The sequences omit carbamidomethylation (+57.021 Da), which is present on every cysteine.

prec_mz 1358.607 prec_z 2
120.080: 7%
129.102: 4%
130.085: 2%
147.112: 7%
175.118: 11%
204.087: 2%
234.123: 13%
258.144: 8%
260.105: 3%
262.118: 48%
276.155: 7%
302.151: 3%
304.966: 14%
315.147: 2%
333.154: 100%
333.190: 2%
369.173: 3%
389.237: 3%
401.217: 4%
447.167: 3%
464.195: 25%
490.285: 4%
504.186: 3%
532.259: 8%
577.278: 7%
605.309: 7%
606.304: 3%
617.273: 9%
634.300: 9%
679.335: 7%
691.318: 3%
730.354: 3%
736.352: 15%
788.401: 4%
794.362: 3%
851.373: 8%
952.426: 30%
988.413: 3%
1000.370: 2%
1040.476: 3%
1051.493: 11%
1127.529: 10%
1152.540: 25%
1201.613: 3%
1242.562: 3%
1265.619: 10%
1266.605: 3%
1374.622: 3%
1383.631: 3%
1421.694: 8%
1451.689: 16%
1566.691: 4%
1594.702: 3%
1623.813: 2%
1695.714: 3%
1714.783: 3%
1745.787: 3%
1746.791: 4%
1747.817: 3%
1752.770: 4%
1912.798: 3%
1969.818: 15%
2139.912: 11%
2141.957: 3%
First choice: NFAMIGLGCGEDGEITVTDMDTIEK
Match confidence: confident, 99%
Chemical formula: C113H182N28O43S3 | Bonds covered: 20 of 24 | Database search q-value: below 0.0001 | Protein: Ubiquitin-like modifier-activating enzyme 1 Y (Uba1y, P31254) | Protein positions: 485-509 | Taxon: Mus musculus | Precursor neutral mass: 2715.199 Da
Annotated peaks:
120.080: 7% imm(F)
129.102: 4% y1-H2O
130.085: 2% y1-NH3
147.112: 7% y1
175.118: 11% none
204.087: 2% none
234.123: 13% a2
258.144: 8% y2-H2O
260.105: 3% none
262.118: 48% b2
276.155: 7% y2
302.151: 3% int. MIG
304.966: 14% none
315.147: 2% b3-H2O
333.154: 100% b3
333.190: 2% none
369.173: 3% none
389.237: 3% y3
401.217: 4% none
447.167: 3% b4-NH3
464.195: 25% b4
490.285: 4% y4
504.186: 3% none
532.259: 8% none
577.278: 7% b5
605.309: 7% y5
606.304: 3% a6
617.273: 9% b6-NH3
634.300: 9% b6
679.335: 7% none
691.318: 3% none
730.354: 3% b7-NH3
736.352: 15% y6
788.401: 4% none
794.362: 3% none
851.373: 8% y7
952.426: 30% y8
988.413: 3% none
1000.370: 2% none
1040.476: 3% none
1051.493: 11% y9
1127.529: 10% none
1152.540: 25% y10
1201.613: 3% none
1242.562: 3% none
1265.619: 10% y11
1266.605: 3% none
1374.622: 3% none
1383.631: 3% none
1421.694: 8% none
1451.689: 16% y13
1566.691: 4% none
1594.702: 3% none
1623.813: 2% none
1695.714: 3% none
1714.783: 3% none
1745.787: 3% none
1746.791: 4% b17-H2O
1747.817: 3% none
1752.770: 4% y16
1912.798: 3% y17
1969.818: 15% y18
2139.912: 11% y20
2141.957: 3% none

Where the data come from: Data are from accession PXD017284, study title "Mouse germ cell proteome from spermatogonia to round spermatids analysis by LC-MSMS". Source species: Mus musculus. Recorded for this sample: material: male germ cells; fraction: fraction 1. Cleaved with trypsin. The instrument was Q Exactive HF, and the fragmentation method was HCD.